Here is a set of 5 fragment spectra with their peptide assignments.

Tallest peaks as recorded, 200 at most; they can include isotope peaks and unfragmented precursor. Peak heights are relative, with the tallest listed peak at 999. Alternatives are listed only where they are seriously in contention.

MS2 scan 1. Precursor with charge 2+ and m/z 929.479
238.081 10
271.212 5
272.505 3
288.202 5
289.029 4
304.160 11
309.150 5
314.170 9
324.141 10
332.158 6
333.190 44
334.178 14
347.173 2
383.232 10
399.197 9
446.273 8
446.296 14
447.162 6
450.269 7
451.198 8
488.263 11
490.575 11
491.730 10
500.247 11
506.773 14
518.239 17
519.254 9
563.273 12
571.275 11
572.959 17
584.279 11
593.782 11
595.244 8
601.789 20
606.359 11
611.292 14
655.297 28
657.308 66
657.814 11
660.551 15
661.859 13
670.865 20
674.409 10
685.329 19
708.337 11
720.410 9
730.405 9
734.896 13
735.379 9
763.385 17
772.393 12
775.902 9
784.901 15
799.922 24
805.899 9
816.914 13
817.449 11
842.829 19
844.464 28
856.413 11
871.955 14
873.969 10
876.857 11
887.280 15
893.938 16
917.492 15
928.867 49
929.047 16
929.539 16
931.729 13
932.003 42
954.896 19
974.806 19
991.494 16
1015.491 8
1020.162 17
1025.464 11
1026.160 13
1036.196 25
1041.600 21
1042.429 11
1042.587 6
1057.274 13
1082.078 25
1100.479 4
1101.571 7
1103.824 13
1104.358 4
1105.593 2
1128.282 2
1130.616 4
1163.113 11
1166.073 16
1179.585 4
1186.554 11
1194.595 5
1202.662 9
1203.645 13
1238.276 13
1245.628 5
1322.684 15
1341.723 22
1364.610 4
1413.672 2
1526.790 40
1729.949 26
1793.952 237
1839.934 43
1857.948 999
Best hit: M[Oxidation]LAWHVLM[Oxidation]GNQVIWK
P(correct): 0.90
Calculated mass: 1856.9430 Da
Explained intensity: 49%
Annotated peaks: 1857.95 -> precursor, 657.31 -> b_11^2, 333.19 -> y_2, 1526.79 -> y_12, 844.46 -> y_7, 655.30 -> b_5, 670.87 -> y_11^2, 763.39 -> b_13^2, 518.24 -> b_4, 991.49 -> y_8, 1203.65 -> y_10, 584.28 -> b_10-H2O^2, 657.81 -> b_11^2 iso1, 856.41 -> b_14^2, 446.27 -> y_3, 332.16 -> b_3

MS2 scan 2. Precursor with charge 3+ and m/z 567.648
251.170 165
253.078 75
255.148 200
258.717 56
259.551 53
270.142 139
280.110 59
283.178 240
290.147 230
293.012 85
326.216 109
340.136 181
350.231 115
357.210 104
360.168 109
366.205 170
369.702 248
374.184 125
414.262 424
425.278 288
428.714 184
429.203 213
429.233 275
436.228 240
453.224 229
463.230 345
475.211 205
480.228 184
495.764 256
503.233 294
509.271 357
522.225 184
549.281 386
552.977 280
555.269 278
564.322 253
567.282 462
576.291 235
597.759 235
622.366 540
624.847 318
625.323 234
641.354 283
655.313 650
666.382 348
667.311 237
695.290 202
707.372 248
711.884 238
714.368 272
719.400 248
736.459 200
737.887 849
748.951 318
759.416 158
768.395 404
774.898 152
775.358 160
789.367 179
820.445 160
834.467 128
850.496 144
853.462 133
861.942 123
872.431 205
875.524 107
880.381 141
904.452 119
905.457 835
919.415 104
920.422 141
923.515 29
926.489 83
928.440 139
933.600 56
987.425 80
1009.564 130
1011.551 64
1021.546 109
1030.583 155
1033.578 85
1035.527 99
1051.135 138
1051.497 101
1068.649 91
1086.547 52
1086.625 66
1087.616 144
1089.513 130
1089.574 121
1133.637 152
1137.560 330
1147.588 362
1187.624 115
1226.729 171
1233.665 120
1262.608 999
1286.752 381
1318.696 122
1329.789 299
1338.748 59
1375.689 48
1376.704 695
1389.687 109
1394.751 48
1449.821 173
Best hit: LIVLDEIHLLHDDR
P(correct): 0.99
Calculated mass: 1699.9257 Da
Explained intensity: 20%
Annotated peaks: 1262.61 -> y_10, 737.89 -> y_12^2, 905.46 -> y_7, 655.31 -> y_5, 768.40 -> y_6, 1147.59 -> y_9, 290.15 -> y_2, 453.22 -> y_7^2, 1375.69 -> y_11

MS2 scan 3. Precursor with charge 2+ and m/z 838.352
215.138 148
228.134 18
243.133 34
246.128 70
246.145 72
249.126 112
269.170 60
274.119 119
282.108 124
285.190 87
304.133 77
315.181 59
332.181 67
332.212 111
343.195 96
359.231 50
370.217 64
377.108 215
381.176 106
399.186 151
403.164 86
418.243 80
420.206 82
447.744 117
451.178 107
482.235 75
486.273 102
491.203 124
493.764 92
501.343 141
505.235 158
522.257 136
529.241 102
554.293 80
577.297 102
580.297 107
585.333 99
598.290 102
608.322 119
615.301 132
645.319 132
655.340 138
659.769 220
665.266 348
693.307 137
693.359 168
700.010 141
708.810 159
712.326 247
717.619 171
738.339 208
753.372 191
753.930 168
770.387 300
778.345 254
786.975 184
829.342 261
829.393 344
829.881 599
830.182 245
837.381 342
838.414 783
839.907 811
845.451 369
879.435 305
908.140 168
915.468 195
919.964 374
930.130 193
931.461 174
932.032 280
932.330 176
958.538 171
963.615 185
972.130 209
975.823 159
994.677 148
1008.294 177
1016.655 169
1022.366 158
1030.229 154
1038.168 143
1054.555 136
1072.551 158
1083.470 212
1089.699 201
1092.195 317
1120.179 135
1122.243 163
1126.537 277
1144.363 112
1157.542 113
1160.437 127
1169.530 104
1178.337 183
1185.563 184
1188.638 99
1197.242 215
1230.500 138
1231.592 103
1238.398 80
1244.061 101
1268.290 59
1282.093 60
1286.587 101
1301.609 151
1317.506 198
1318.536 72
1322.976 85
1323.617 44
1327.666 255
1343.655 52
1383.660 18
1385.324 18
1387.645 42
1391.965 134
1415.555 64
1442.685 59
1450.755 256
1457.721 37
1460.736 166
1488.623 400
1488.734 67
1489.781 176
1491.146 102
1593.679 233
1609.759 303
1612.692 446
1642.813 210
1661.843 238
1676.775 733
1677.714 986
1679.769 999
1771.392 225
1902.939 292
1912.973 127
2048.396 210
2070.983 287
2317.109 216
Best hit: GMGLSM[Oxidation]GTM[Oxidation]IC[Carbamidomethyl]GWDK
P(correct): 0.90
Calculated mass: 1674.6874 Da
Explained intensity: 7%
Annotated peaks: 665.27 -> y_5, 829.34 -> precursor-H2O^2, 778.35 -> y_6, 1083.47 -> y_9, 1317.51 -> y_11, 505.24 -> y_4, 1230.50 -> y_10, 529.24 -> b_6-CH4SO

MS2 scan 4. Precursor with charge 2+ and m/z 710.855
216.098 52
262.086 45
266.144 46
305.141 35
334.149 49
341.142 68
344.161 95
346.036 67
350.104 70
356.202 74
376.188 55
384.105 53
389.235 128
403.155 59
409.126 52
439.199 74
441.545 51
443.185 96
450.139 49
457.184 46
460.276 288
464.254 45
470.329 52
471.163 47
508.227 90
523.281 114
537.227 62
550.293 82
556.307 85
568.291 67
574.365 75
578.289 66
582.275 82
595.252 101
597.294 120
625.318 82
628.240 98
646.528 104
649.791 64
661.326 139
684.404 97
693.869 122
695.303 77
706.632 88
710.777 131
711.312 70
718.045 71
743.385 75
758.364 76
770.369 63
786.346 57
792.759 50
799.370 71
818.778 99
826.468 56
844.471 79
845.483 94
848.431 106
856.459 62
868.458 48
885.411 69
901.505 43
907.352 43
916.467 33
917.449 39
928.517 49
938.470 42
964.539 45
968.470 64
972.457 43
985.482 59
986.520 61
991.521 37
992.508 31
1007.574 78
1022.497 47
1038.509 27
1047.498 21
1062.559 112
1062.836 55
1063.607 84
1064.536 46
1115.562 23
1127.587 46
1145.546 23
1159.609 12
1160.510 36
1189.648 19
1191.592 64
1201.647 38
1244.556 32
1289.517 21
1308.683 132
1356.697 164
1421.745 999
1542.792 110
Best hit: TQEAM[Oxidation]EAALALEK
P(correct): 0.90
Calculated mass: 1419.6915 Da
Explained intensity: 13%
Annotated peaks: 460.28 -> y_4, 389.24 -> y_3, 1062.56 -> y_10, 844.47 -> y_8, 341.14 -> b_3-H2O, 1191.59 -> y_11, 968.47 -> b_10-CH4SO, 826.47 -> y_8-H2O, 1127.59 -> y_11-CH4SO, 991.52 -> y_9, 1145.55 -> b_11

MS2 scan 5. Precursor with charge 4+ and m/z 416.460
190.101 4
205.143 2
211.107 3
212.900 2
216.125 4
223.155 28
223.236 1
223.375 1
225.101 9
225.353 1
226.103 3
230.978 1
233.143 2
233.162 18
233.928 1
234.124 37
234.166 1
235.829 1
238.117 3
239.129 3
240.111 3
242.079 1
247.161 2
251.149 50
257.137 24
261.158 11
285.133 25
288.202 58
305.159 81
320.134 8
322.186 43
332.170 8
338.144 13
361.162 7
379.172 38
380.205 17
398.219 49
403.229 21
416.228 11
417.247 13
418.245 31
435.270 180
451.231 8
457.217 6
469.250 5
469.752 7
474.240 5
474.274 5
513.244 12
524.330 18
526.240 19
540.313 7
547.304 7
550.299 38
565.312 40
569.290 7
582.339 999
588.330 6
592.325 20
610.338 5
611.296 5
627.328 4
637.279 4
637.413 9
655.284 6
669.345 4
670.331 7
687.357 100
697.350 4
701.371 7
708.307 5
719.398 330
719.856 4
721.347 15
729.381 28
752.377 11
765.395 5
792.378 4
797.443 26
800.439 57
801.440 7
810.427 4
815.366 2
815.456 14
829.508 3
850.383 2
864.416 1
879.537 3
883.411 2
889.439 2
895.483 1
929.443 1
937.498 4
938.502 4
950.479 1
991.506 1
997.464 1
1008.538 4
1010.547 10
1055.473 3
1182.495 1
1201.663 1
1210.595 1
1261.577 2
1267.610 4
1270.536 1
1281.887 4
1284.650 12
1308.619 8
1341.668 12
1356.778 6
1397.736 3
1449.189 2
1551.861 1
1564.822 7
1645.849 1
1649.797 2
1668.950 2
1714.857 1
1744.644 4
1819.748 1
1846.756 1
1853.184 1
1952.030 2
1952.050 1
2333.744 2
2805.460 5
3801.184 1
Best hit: HSPGFEAHLHFDLR
P(correct): 0.90
Calculated mass: 1661.8063 Da
Explained intensity: 15%
Annotated peaks: 687.36 -> y_5, 288.20 -> y_2, 800.44 -> y_6, 550.30 -> y_4, 379.17 -> b_4, 403.23 -> y_3, 526.24 -> b_5, 1341.67 -> y_11, 1284.65 -> y_10, 225.10 -> b_2, 569.29 -> y_9^2, 670.33 -> y_5-NH3, 361.16 -> b_4-H2O, 801.44 -> y_6 iso1, 655.28 -> b_6, 708.31 -> b_7-H2O, 469.25 -> y_7^2, 938.50 -> y_7 iso1, 719.86 -> y_12^2, 937.50 -> y_7, 1008.54 -> y_8, 1267.61 -> y_10-NH3, 669.35 -> y_5-H2O, 226.10 -> b_2 iso1, 991.51 -> y_8-NH3

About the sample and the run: Material from Mus musculus was analysed. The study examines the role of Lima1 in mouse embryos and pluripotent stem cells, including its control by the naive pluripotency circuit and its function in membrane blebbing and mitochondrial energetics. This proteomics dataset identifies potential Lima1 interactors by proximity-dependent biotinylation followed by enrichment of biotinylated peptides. The sample was digested using trypsin. What were the spectra measured on? timsTOF Pro. Fragment peaks have been charge-reduced to 1+ wherever their charge could be determined.